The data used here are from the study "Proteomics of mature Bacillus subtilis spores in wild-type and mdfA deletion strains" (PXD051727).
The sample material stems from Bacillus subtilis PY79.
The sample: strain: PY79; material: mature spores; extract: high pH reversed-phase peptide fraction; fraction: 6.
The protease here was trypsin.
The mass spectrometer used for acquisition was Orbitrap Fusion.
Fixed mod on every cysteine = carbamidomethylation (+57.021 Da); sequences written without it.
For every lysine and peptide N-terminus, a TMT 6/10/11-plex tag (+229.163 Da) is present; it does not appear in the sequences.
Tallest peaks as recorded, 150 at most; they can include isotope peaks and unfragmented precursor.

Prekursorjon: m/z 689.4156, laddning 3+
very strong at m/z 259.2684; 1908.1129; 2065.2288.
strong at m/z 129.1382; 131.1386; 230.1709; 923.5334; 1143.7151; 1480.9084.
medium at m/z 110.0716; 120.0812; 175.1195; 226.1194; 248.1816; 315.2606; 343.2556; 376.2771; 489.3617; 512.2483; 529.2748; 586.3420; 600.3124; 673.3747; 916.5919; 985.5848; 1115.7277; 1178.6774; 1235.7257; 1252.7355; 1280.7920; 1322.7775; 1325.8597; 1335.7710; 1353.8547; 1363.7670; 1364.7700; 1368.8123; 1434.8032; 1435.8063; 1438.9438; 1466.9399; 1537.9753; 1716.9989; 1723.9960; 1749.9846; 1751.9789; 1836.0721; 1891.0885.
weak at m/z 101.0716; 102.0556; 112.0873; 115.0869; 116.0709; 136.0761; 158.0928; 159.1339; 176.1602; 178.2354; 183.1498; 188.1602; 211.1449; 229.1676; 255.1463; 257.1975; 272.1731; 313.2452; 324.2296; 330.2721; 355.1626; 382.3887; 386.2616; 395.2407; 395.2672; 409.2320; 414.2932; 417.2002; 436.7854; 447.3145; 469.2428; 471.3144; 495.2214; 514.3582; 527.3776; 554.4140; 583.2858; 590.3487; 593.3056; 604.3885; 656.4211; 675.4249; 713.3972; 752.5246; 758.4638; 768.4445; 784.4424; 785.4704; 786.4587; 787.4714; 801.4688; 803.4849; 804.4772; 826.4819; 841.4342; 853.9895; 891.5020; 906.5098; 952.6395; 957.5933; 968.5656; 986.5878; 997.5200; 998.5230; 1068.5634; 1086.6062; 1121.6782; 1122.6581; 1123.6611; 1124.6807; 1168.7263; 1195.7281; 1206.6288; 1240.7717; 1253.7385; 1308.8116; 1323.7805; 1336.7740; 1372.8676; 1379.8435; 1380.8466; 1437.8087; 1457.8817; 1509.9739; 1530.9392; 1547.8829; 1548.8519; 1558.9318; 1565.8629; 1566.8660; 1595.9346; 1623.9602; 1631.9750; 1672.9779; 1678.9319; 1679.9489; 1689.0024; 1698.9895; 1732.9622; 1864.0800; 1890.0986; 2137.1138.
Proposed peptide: IQN[Deamidated]SIKPLLAPQER [confident]
Formula: C87[13C]8H162N22[15N]2O26
Explained intensity: 41%
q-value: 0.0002
Protein match: Putative cysteine ligase BshC (bshC, P55342)
Protein positions: 491-504
Residues whose order the peaks leave open: P11-E13
Assigned peaks:
| m/z | ion |
|---|---|
| 101.0716 | immonium Q |
| 102.0556 | immonium E |
| 112.0873 | immonium R-17 |
| 129.1382 | tag reporter |
| 131.1386 | tag reporter |
| 158.0928 | y1-17 |
| 175.1195 | y1 |
| 230.1709 | cleaved tag |
| 315.2606 | a1 |
| 324.2296 | PLL internal |
| 343.2556 | b1 |
| 355.1626 | PQE internal |
| 395.2672 | PLLA internal |
| 471.3144 | b2 |
| 512.2483 | y4-17 |
| 529.2748 | y4 |
| 583.2858 | y5-17 |
| 586.3420 | b3 |
| 600.3124 | y5 |
| 673.3747 | b4 |
| 713.3972 | y6 |
| 758.4638 | a5 |
| 768.4445 | b5-18 |
| 786.4587 | b5 |
| 826.4819 | y7 |
| 853.9895 | y13-17^2 |
| 906.5098 | y8-17 |
| 923.5334 | y8 |
| 1115.7277 | a6 |
| 1143.7151 | b6 |
| 1240.7717 | b7 |
| 1280.7920 | y9 |
| 1325.8597 | a8 |
| 1353.8547 | b8 |
| 1438.9438 | a9 |
| 1466.9399 | b9 |
| 1480.9084 | y11 |
| 1509.9739 | a10 |
| 1537.9753 | b10 |
| 1595.9346 | y12 |
| 1723.9960 | y13 |